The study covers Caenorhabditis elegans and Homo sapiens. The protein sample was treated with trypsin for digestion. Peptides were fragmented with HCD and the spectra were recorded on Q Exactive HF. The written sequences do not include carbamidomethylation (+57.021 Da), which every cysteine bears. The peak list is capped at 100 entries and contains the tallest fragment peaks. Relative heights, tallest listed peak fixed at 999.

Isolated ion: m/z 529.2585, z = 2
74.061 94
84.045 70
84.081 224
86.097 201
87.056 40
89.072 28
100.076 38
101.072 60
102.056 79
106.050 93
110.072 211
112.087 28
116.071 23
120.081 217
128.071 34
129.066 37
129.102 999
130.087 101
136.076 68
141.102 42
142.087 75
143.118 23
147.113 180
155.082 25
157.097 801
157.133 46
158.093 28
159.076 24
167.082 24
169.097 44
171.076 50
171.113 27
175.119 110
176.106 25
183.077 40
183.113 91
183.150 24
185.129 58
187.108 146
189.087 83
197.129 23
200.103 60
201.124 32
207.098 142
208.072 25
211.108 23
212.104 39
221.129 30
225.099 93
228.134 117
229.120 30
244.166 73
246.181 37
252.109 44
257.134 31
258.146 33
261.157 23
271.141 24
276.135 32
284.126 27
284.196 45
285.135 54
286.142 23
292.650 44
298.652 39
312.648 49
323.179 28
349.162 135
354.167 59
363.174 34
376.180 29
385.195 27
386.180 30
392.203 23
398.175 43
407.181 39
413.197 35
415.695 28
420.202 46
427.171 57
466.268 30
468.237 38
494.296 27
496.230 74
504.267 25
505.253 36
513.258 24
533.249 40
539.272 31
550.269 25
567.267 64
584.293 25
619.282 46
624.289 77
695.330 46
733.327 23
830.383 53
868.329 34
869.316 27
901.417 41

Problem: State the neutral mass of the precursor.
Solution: The value is 1056.502 Da, the product of (m/z − 1.00728) and 2.

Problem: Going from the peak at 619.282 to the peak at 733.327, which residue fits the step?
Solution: Gap: 114.045 | Match: asparagine (N) | Residue mass: 114.043

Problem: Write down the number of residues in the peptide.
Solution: 10 residues.

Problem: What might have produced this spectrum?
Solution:
#1 GVAPNHFQTS (99%)

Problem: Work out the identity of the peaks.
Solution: 74.061 (immonium T), 84.045 (immonium Q-NH3), 87.056 (immonium N), 101.072 (immonium Q), 106.050 (y1), 110.072 (immonium H), 120.081 (immonium F), 129.102 (a2), 141.102 (internal-AP-CO), 143.118 (internal-VA-CO), 157.097 (b2), 169.097 (internal-AP), 171.113 (internal-VA), 189.087 (y2-H2O), 207.098 (y2), 212.104 (internal-PN), 228.134 (b3), 252.109 (internal-NH), 276.135 (internal-FQ), 285.135 (internal-HF), 349.162 (internal-PNH), 407.181 (y7-NH3²⁺), 413.197 (internal-HFQ), 415.695 (y7²⁺), 420.202 (internal-APNH), 496.230 (internal-PNHF), 619.282 (y5), 624.289 (internal-PNHFQ), 733.327 (y6), 830.383 (y7), 901.417 (y8)